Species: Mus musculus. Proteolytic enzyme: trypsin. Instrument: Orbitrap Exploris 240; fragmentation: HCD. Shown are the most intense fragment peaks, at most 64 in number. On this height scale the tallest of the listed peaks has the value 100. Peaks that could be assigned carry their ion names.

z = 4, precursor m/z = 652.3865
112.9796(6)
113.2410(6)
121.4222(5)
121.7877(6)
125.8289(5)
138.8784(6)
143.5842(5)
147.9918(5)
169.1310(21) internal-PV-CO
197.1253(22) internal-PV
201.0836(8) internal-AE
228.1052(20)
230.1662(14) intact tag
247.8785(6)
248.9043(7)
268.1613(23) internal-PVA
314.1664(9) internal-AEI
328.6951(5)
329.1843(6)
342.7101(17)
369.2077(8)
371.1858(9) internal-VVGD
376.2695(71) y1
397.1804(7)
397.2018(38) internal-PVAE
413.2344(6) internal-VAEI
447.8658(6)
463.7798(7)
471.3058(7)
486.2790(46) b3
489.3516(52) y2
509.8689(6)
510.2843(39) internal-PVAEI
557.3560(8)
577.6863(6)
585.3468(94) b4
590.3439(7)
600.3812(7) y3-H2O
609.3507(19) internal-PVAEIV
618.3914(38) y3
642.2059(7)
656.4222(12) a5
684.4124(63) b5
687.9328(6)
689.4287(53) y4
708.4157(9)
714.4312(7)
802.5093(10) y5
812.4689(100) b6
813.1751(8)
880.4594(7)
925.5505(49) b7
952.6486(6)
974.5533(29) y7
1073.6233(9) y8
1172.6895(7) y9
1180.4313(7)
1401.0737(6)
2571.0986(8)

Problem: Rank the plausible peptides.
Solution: [TMT6plex]-AGQVVQIPVAEIVVGDIAQ[Deamidated]IK[TMT6plex]
Confidence: 99%

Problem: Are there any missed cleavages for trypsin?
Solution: Missed cleavages: none.